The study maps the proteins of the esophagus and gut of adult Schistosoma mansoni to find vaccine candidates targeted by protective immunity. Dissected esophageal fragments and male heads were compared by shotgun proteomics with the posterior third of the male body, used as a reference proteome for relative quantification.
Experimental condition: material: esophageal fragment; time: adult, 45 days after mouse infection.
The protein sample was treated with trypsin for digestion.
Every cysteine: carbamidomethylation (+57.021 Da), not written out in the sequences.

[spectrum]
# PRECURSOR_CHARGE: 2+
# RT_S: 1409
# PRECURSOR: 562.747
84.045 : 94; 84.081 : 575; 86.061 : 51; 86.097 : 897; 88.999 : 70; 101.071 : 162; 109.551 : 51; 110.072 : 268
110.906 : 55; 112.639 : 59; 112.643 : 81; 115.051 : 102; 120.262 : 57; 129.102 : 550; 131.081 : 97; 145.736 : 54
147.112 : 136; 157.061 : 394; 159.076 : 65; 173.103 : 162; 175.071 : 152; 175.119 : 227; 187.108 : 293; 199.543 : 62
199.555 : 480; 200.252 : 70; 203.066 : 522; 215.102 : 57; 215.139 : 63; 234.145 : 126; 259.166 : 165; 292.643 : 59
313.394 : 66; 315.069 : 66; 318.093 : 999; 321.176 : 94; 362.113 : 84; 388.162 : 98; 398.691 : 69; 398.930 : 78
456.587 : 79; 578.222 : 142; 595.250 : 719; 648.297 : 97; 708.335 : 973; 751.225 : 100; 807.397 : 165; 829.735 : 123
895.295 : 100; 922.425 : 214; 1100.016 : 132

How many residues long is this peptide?
A total of 10 residues.

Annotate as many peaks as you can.
84.081,imm. K-NH3
86.097,imm. L/I
129.102,y_1-H2O
147.112,y_1
175.071,a_2
187.108,internal DV-CO
203.066,b_2
215.102,internal DV
234.145,y_2
318.093,b_3
321.176,y_3
362.113,internal CNS
388.162,internal LCN
578.222,y_5-NH3
595.250,y_5
708.335,y_6
807.397,y_7
922.425,y_8

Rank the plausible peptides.
SDDVLCNSSK [0.99]